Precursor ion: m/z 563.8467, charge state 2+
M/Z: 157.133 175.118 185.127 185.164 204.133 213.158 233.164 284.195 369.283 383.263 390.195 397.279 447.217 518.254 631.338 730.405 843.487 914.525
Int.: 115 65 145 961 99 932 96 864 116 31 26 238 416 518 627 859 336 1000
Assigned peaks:
y2 204.133
y4 390.195
y5 447.217
y6 518.254
y7 631.338
y8 730.405
y9 843.487
y10 914.525
b2 213.158
b3 284.195
b4 397.279
a2 185.164
a4 369.283
int(LA-CO) 157.133
int(LA) 185.127
Potential peptides:
1. VLAIVLAGGEGK, probability 99%
Molecular formula: C51H91N13O15
Theoretical neutral mass: 1125.6758 Da
Matched intensity: 97%
Bonds covered: 8 of 11
Precursor neutral mass: 1125.679 Da

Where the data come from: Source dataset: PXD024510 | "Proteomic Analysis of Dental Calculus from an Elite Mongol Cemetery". Sample details: organism: Homo sapiens; material: dental calculus (archaeological); extract: SP3 protein extraction, trypsin digest. Proteolytic enzyme: trypsin. Spectrometer: Q Exactive.